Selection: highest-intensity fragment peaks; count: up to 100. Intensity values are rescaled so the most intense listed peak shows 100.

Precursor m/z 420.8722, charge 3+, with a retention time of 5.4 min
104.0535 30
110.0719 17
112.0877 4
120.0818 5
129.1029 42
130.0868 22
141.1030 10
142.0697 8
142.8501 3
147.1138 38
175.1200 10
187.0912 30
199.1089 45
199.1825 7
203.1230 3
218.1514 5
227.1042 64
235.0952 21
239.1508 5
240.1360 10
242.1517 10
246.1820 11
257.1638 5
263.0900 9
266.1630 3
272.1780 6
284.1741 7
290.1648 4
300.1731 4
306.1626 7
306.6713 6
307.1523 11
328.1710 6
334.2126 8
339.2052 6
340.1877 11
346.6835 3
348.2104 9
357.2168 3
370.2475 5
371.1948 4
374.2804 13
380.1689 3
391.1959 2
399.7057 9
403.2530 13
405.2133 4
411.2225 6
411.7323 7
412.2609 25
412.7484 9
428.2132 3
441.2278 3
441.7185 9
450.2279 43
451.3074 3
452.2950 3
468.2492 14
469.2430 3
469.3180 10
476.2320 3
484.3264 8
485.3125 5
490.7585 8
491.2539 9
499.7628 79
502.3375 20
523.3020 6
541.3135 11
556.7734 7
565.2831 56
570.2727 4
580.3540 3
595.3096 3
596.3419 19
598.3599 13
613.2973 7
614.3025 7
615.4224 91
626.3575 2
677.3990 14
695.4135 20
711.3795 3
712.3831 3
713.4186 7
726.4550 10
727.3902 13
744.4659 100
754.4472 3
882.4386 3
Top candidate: MMVTGEHSGRR
Estimated confidence: secure
Runners-up: n/a
Monoisotopic mass: 1259.5863 Da
Precursor error: +6.7 ppm
Intensity explained: 27%
Bonds covered: 7 of 10
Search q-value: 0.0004
Protein: Uncharacterized protein (DEACI_2487, A0A8S0Y3J8)
Protein positions: 252-262
Precursor neutral mass: 1259.595 Da
Stretches of unproven order: H7-R10
Fragment assignments:
499.76,y9²⁺
565.28,y10²⁺
450.23,y8²⁺
104.05,M immonium
235.10,a2
110.07,H immonium
175.12,y1
491.25,y9-NH3²⁺
399.71,y7²⁺
263.09,b2
441.72,y8-NH3²⁺
490.76,y9-H2O²⁺
556.77,y10-NH3²⁺
306.67,y5²⁺
112.09,R-NH3 immonium
371.19,y6²⁺
441.23,y8-H2O²⁺
595.31,y5-NH3

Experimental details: The sample was taken from Acididesulfobacillus acetoxydans. Conditions of this sample: strain: DSM 29876; material: cells; medium: anoxic basal medium with glycerol and yeast extract; time: mid-exponential phase; treatment: nitrate as electron acceptor (20 mM nitrate). Digestion of the proteins employed trypsin. Precursors were fragmented using HCD; instrument: Orbitrap Exploris 480.